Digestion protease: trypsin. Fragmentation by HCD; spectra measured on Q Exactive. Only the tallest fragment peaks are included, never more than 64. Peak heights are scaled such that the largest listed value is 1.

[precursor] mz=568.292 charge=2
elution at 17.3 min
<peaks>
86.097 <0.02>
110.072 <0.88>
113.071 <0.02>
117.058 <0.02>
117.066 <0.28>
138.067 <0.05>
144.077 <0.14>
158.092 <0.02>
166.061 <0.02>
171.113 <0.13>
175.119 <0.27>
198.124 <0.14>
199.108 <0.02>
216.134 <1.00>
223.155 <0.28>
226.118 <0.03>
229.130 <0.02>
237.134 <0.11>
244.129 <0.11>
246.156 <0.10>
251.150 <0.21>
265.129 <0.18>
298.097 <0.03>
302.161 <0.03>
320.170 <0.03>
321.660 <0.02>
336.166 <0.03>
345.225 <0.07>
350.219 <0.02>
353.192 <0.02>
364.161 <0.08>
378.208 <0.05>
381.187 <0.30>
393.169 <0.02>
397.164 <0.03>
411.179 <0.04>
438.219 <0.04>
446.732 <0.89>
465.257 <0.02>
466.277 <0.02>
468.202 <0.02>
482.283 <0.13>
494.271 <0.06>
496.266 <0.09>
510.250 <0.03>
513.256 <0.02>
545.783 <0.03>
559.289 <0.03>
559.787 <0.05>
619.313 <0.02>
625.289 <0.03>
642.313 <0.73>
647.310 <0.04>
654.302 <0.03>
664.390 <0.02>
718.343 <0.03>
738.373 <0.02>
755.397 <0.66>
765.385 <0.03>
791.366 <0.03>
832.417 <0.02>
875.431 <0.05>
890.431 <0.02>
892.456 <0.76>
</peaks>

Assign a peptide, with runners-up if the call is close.
[+57.0215]-SVHIC[+57.0215]HVAR (good)

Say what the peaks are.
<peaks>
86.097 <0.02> imm(L/I)
110.072 <0.88> imm(H)
113.071 <0.02> unassigned
117.058 <0.02> unassigned
117.066 <0.28> a1
138.067 <0.05> unassigned
144.077 <0.14> unassigned
158.092 <0.02> y1-NH3
166.061 <0.02> unassigned
171.113 <0.13> internal VA
175.119 <0.27> y1
198.124 <0.14> unassigned
199.108 <0.02> unassigned
216.134 <1.00> a2
223.155 <0.28> internal HI-CO
226.118 <0.03> b2-H2O
229.130 <0.02> y2-NH3
237.134 <0.11> internal VH
244.129 <0.11> b2
246.156 <0.10> y2
251.150 <0.21> internal HI
265.129 <0.18> unassigned
298.097 <0.03> internal C[+57.0215]H
302.161 <0.03> unassigned
320.170 <0.03> unassigned
321.660 <0.02> y5++
336.166 <0.03> unassigned
345.225 <0.07> y3
350.219 <0.02> internal VHI
353.192 <0.02> a3
364.161 <0.08> unassigned
378.208 <0.05> unassigned
381.187 <0.30> b3
393.169 <0.02> unassigned
397.164 <0.03> internal C[+57.0215]HV
411.179 <0.04> internal HIC[+57.0215]
438.219 <0.04> y7-NH3++
446.732 <0.89> y7++
465.257 <0.02> y4-NH3
466.277 <0.02> a4
468.202 <0.02> internal C[+57.0215]HVA
482.283 <0.13> y4
494.271 <0.06> b4
496.266 <0.09> y8++
510.250 <0.03> internal VHIC[+57.0215]
513.256 <0.02> unassigned
545.783 <0.03> unassigned
559.289 <0.03> p-H2O++
559.787 <0.05> unassigned
619.313 <0.02> unassigned
625.289 <0.03> y5-NH3
642.313 <0.73> y5
647.310 <0.04> unassigned
654.302 <0.03> b5
664.390 <0.02> unassigned
718.343 <0.03> unassigned
738.373 <0.02> y6-NH3
755.397 <0.66> y6
765.385 <0.03> unassigned
791.366 <0.03> b6
832.417 <0.02> unassigned
875.431 <0.05> y7-NH3
890.431 <0.02> b7
892.456 <0.76> y7
</peaks>

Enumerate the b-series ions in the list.
b2, b3, b4, b5, b6 and b7.

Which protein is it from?
Multifunctional protein CAD (CAD, P27708), residues 1609 to 1617.